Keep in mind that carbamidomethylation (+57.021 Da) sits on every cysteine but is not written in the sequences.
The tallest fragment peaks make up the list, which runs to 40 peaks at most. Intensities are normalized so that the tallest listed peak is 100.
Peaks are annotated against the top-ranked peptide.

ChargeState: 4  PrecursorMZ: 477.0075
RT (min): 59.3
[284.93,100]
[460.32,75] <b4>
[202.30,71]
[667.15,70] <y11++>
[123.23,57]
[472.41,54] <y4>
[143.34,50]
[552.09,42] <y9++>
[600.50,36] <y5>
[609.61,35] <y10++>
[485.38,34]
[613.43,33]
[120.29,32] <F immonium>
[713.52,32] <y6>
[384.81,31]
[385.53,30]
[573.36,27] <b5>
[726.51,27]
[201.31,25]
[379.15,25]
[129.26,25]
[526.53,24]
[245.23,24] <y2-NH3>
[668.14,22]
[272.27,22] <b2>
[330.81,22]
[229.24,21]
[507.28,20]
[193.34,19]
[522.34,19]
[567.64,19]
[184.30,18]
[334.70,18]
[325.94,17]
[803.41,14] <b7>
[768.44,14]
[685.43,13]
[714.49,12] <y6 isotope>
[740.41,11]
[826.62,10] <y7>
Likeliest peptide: DRTSIDDFEIIKPISR (99%)
Modified residues: none; Calculated monoisotopic mass: 1904.0003 Da; Precursor mass error: +0.3 ppm; Intensity explained: 39%; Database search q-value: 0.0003; Residues the ladder does not order: D1-R2, T3-S4, F8-E9, P13-R16

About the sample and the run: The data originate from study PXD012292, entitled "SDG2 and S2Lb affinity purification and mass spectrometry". The sample material stems from Arabidopsis thaliana. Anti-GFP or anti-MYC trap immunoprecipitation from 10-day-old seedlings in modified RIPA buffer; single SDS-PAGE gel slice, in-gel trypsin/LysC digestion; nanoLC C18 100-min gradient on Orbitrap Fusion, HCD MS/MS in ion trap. The sample: material: seedlings; time: 10 days old. The protease here was trypsin. Data acquired on Orbitrap Fusion. Fragment masses are of low resolution, good to about 0.5 m/z.